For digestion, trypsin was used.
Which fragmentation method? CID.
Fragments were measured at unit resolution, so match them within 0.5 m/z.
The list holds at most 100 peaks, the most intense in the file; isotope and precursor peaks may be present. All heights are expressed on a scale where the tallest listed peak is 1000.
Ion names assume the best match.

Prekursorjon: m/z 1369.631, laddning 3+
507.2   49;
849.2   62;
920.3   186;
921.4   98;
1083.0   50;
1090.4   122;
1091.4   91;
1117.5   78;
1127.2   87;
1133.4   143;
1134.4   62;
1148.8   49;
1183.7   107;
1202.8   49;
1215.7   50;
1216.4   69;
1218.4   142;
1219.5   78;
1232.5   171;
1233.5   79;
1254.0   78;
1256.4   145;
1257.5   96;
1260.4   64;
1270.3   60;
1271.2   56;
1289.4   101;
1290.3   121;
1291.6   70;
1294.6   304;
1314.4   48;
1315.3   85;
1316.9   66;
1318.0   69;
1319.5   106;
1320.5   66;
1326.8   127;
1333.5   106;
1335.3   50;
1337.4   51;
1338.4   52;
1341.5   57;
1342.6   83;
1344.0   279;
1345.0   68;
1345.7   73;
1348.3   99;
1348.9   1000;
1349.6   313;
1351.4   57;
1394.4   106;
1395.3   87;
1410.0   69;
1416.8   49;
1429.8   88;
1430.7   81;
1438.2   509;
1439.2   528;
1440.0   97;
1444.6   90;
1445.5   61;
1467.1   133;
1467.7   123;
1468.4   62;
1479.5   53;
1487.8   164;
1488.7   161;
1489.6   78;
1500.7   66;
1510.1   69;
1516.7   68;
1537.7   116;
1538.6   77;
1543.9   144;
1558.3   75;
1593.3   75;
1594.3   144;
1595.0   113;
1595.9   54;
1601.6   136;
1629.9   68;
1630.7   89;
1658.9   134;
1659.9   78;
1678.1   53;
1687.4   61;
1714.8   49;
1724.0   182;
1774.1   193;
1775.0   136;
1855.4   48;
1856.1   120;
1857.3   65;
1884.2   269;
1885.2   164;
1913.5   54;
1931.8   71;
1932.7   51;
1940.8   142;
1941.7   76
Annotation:
507.2: y4
849.2: y7 +LND
920.3: y8 +A
1090.4: y10 +GI
1218.4: y12 +GA
1083.0: y21(2+)
1183.7: y23(2+) +NS
1314.4: y25(2+) +DF
1394.4: y26(2+) +C[Carbamidomethyl]
1438.2: y27(2+) +S
1487.8: y28(2+) +V
1601.6: y30(2+) +QV
1658.9: y31(2+) +D
1774.1: y33(2+) +TE
1855.4: y34(2+) +Y
1884.2: y35(2+) +G
1940.8: y36(2+) +L
1133.4: b10
1232.5: b11 +V
1319.5: b12 +S
1479.5: b13 +C[Carbamidomethyl]
1537.7: b29(2+)
1594.3: b30(2+) +I
921.4: y8+i
1091.4: y10+i
1134.4: b10+i
1219.5: y12+i
1233.5: b11+i
1320.5: b12+i
Top candidate: [Carbamidomethyl]-GILGYTEDQVVSC[Carbamidomethyl]DFNSNSHSSTFDAGAGIALNDNFVK [65%]